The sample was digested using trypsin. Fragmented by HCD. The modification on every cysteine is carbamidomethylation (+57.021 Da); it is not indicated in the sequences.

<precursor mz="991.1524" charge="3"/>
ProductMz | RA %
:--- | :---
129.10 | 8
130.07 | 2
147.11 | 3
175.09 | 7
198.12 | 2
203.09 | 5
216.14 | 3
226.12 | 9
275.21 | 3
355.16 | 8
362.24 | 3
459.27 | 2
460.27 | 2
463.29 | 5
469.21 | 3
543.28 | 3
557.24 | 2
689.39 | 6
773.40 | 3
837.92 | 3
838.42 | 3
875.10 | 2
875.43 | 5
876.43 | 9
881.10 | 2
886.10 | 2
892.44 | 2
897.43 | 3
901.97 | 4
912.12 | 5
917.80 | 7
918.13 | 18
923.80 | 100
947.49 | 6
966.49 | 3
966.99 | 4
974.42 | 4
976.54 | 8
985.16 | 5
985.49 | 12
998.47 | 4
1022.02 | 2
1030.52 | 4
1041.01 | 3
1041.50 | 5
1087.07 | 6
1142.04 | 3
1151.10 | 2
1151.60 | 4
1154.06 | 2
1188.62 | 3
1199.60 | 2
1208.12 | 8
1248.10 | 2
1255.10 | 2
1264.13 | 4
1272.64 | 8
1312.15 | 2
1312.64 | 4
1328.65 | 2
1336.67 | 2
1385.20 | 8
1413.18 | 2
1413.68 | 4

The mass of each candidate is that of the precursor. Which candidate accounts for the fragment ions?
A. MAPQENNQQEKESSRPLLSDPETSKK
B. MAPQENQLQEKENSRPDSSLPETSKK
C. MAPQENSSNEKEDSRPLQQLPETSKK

Answer B: MAPQENQLQEKENSRPDSSLPETSKK. A count of matched b and y ions gives 16 for A, 25 for B and 15 for C.

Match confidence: very strong
Peaks accounted for:
129.10  y1-H2O
147.11  y1
175.09  a2
203.09  b2
275.21  y2
355.16  internal-PQE
362.24  y3
463.29  y4
469.21  internal-PQEN
543.28  internal-PETSK
557.24  b5
689.39  y6
773.40  y14++
837.92  y15++
838.42  y15++ isotope
892.44  b15++
901.97  y16++
923.80  y24+++
966.49  y17++
966.99  y17++ isotope
976.54  y9
985.16  prec-H2O+++
985.49  prec-NH3+++
998.47  b17++
1022.02  y18-NH3++
1030.52  y18++
1087.07  y19++
1142.04  b20++
1151.10  y20++
1151.60  y20++ isotope
1188.62  y11
1199.60  y21-NH3++
1208.12  y21++
1255.10  b22++
1264.13  y22-NH3++
1272.64  y22++
1336.67  y23++
1385.20  y24++
1413.18  b25++
1413.68  b25++ isotope